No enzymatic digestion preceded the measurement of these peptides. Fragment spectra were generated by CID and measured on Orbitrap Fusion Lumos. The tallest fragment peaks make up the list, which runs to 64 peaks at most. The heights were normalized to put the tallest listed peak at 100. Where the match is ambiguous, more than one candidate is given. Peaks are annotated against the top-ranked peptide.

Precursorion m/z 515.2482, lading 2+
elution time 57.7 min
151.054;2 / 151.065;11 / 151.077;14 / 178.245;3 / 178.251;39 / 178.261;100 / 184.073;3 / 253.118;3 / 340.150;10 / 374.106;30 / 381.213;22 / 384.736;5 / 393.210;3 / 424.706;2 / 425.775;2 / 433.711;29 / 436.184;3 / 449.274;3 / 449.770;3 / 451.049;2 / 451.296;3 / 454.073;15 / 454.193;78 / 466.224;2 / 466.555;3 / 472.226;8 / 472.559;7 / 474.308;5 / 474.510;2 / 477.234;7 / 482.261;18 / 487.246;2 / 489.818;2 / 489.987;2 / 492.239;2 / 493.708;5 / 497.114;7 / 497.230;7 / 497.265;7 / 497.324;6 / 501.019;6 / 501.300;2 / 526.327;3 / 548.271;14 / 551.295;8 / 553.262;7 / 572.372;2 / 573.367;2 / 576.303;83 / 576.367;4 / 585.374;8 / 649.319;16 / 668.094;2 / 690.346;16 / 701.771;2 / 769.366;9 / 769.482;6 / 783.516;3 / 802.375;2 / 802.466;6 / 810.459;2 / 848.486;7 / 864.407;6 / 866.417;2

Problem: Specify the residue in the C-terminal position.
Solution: Residue: phenylalanine (F).

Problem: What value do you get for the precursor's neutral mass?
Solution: Applying (m/z − 1.00728) × 2 yields 1028.482 Da.

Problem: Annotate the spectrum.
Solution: {"y2": 253.118, "y3": 340.150, "y4": 454.193, "y5": 553.262, "b4": 477.234, "b5": 576.303, "b6": 690.346, "b8": 864.407, "y4-18": 436.184}

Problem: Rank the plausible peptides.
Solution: AEIYVNSSF
Probability: 0.99
Runners-up: none close